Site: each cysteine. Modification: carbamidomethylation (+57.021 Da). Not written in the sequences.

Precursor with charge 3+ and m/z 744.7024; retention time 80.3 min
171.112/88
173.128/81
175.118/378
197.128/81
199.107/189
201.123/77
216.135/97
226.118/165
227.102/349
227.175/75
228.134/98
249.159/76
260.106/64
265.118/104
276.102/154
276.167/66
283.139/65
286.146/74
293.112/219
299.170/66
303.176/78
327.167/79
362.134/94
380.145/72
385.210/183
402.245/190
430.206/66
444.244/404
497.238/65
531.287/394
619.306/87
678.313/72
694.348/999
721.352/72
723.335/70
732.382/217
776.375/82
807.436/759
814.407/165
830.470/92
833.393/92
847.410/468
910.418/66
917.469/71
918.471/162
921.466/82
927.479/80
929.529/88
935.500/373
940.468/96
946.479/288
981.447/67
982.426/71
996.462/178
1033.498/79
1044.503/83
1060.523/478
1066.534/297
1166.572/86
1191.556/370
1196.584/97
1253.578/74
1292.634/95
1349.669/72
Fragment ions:
175.118,y1
303.176,y2
402.245,y3
531.287,y4
694.348,y5
807.436,y6
935.500,y7
1066.534,y8
1292.634,y10
1349.669,y11
216.135,b2
444.244,b4
385.210,b7²⁺
940.468,b9
1166.572,b11
286.146,y2-NH3
917.469,y7-H2O
918.471,y7-NH3
723.335,y12-H2O²⁺
199.107,b2-NH3
327.167,b3-H2O
197.128,VP internal
227.102,PE internal
228.134,VQ internal
260.106,MQ internal
265.118,YE-CO internal
293.112,YE internal
497.238,PEVNG internal
Likeliest peptide: SKEVPEVNGPEMQLYEVQR
ID confidence: confident, 99%
Modified residues: none
Precursor mass error: -1.7 ppm
Share of listed intensity explained: 57%
Backbone bonds with an ion: 13 of 18
Organism: Mytilus edulis
Neutral mass: 2231.085 Da

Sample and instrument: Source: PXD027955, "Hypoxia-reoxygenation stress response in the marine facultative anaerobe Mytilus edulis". Sample source (organism): Mytilus edulis. Digestive gland mitochondria; Pro-Q Diamond phosphoprotein enrichment; short SDS-PAGE, in-gel reduction, alkylation, trypsin digestion, StageTip cleanup; nano-LC reversed phase ESI-MS/MS on Q Exactive Plus, label-free. Sample conditions: material: digestive gland mitochondria; extract: phosphoprotein enrichment; treatment: hypoxia-reoxygenation (10 min anoxia, 15 min reoxygenation). The proteins were cleaved with trypsin.